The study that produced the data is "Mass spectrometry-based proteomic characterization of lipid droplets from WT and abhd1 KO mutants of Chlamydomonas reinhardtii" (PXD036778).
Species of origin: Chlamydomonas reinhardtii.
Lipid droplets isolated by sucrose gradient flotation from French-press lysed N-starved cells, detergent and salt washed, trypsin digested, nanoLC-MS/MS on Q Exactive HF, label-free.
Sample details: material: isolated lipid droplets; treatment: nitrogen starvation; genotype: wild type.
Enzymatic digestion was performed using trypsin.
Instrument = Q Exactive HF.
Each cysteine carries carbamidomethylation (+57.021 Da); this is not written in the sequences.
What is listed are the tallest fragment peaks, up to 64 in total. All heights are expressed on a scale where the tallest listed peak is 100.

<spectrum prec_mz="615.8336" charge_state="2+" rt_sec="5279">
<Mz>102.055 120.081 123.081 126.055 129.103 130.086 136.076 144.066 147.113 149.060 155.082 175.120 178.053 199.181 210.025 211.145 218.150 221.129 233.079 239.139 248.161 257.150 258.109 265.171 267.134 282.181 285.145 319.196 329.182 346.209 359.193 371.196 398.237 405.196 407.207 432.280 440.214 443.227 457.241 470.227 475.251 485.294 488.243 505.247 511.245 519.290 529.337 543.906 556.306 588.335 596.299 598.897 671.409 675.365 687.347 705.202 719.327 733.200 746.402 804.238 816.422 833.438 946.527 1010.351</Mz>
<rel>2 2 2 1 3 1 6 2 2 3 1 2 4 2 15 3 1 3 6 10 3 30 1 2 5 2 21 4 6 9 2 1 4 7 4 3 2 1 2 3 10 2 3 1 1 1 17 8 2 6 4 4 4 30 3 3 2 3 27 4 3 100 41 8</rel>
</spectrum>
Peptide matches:
1. (+42.01)-ELLSASLEQAK - 0.80
2. something else - 0.20
Neutral mass: 1229.653 Da
Assigned peaks:
imm. E: 102.06
y1-18: 129.10
y1-17: 130.09
a1: 144.07
y1: 147.11
y2: 218.15
a2: 257.15
internal-EQ: 258.11
b2-18: 267.13
b2: 285.15
y3-17: 329.18
y3: 346.21
internal-LSAS: 359.19
internal-LEQ: 371.20
y4-18: 457.24
y4: 475.25
b5: 556.31
y5: 588.34
y6: 675.37
y7: 746.40
y8: 833.44
y9: 946.53